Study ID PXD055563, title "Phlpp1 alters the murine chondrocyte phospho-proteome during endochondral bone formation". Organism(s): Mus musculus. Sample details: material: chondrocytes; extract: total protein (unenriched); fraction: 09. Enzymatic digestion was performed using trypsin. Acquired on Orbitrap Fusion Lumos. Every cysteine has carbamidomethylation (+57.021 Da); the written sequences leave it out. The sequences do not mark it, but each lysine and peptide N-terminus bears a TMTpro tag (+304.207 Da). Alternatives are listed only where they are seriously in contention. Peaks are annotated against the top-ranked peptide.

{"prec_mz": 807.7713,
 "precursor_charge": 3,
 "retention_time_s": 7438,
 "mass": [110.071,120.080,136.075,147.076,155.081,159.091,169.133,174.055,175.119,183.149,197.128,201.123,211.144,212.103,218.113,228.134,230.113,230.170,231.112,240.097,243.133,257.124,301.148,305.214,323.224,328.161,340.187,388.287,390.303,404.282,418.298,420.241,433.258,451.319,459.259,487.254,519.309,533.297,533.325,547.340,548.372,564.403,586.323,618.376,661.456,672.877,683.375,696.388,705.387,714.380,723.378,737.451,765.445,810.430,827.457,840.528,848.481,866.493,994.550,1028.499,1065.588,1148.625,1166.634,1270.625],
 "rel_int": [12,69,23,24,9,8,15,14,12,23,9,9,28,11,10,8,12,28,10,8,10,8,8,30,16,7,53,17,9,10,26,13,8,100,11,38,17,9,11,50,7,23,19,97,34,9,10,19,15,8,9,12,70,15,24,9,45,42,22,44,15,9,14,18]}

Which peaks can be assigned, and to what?
b3 618.376
b4 765.445
imm. F 120.080
int PLE 340.187
b2 547.340
b5-H2O 848.481
b5 866.493
int PLEF 487.254
cleaved tag 305.214
b1 418.298
y1 147.076
b6 994.550
int PLEFV 586.323
b7 1065.588
b8 1166.634
a4 737.451
int PVPLEF 683.375
y2 218.113
a1 390.303
b8-H2O 1148.625
int PLEFVQ 714.380
int TQA 301.148
y3-H2O 328.161

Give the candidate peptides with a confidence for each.
LEAFTQATPVPLEFVQQAQ
Certainty: 0.99

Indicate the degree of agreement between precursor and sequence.
theoretical_mz=807.7710; error=+0.4 ppm.

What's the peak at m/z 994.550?
That's b6 at m/z 994.550, in other words the first 6 residues (LEAFTQ), charge 1+.

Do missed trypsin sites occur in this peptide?
There are none.

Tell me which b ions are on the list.
b1, b2, b3, b4, b5, b6, b7 and b8.